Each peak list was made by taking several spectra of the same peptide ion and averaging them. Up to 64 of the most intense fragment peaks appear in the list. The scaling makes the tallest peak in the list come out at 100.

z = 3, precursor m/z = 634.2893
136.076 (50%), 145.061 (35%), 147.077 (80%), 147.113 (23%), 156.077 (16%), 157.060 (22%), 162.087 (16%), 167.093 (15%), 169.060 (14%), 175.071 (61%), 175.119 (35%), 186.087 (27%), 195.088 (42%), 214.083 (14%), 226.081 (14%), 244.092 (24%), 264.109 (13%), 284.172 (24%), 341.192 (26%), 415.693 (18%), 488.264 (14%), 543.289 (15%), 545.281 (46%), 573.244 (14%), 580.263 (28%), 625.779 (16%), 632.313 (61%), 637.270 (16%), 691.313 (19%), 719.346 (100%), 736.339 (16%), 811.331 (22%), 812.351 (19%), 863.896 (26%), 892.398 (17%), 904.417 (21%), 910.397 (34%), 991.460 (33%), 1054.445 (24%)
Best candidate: SSSNGPHGSVSGQSSGFGHK (0.99)
Calculated monoisotopic mass: 1899.8460 Da | Cleavages seen: 12 of 19 | Protein's organism: Homo sapiens | Order taken from the database: S3-S9
Identified fragments:
136.076 (50%) [?], 145.061 (35%) [internal GS], 147.077 (80%) [a2], 147.113 (23%) [y1], 156.077 (16%) [?], 157.060 (22%) [b2-H2O], 162.087 (16%) [?], 167.093 (15%) [internal HG-CO], 169.060 (14%) [?], 175.071 (61%) [b2], 175.119 (35%) [?], 186.087 (27%) [internal GQ], 195.088 (42%) [internal HG], 214.083 (14%) [?], 226.081 (14%) [?], 244.092 (24%) [b3-H2O], 264.109 (13%) [?], 284.172 (24%) [y2], 341.192 (26%) [y3], 415.693 (18%) [y8-NH3++], 488.264 (14%) [y4], 543.289 (15%) [?], 545.281 (46%) [y5], 573.244 (14%) [?], 580.263 (28%) [?], 625.779 (16%) [?], 632.313 (61%) [y6], 637.270 (16%) [?], 691.313 (19%) [?], 719.346 (100%) [y7], 736.339 (16%) [?], 811.331 (22%) [b9], 812.351 (19%) [?], 863.896 (26%) [y18++], 892.398 (17%) [b10-H2O], 904.417 (21%) [y9], 910.397 (34%) [b10], 991.460 (33%) [y10], 1054.445 (24%) [b12]

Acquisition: Origin (species): Homo sapiens. The technique used to fragment the peptides was HCD.